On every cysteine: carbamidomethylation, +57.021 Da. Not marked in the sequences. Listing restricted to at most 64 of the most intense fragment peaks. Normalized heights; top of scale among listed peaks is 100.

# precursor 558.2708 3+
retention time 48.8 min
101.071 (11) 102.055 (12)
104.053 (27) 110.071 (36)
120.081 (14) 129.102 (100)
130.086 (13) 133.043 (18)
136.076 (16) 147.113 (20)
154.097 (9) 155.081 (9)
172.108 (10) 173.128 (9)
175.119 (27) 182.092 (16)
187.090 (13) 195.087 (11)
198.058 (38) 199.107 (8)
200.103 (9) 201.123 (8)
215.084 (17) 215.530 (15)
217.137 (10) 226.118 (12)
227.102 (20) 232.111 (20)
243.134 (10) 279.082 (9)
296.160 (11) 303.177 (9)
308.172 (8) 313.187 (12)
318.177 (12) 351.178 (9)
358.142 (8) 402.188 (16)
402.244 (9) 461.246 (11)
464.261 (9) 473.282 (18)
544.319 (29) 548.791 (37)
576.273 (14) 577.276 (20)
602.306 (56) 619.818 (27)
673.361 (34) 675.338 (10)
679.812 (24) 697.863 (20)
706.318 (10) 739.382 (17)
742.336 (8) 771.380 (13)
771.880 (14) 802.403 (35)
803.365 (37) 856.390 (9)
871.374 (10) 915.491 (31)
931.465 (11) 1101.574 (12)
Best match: unknown
Neutral mass: 1671.791 Da

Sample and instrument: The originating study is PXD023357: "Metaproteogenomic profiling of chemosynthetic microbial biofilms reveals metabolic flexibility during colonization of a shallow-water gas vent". Recorded for this sample: organism: microbial mat metagenome (Epsilon- and Gammaproteobacteria); material: filamentous microbial biofilm; setting: shallow-water marine gas vent, about 3 m depth; extract: total protein, Laemmli buffer and urea, in-gel trypsin digest; method: label-free nanoLC-MS/MS, C18, Q Exactive HF, data-dependent acquisition. The digesting enzyme was trypsin.